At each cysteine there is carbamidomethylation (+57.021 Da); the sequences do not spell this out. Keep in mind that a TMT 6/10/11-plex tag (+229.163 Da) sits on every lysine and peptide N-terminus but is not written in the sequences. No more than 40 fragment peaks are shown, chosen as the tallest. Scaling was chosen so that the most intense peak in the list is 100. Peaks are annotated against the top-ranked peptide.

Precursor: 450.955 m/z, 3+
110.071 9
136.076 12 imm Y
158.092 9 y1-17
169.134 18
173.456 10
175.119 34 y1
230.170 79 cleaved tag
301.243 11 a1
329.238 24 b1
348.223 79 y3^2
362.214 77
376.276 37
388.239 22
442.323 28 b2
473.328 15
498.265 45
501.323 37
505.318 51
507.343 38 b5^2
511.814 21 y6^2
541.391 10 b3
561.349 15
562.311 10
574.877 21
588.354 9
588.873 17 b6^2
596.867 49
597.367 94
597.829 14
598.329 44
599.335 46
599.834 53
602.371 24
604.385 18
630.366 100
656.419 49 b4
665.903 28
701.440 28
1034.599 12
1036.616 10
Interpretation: VIVDKYR
Match confidence: 99%
Chemical formula: C57[13C]8H109N13[15N]2O15
Explained intensity: 31%
Backbone bonds with an ion: 6 of 6
Taxon: Homo sapiens
Residues whose order the peaks leave open: none

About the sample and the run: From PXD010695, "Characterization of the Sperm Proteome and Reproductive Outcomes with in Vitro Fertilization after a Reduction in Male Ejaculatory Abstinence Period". The sample derives from Homo sapiens. The sample: material: sperm from semen; clinical group: normal. enzyme=trypsin. MS instrument: Orbitrap Fusion | fragmentation: HCD.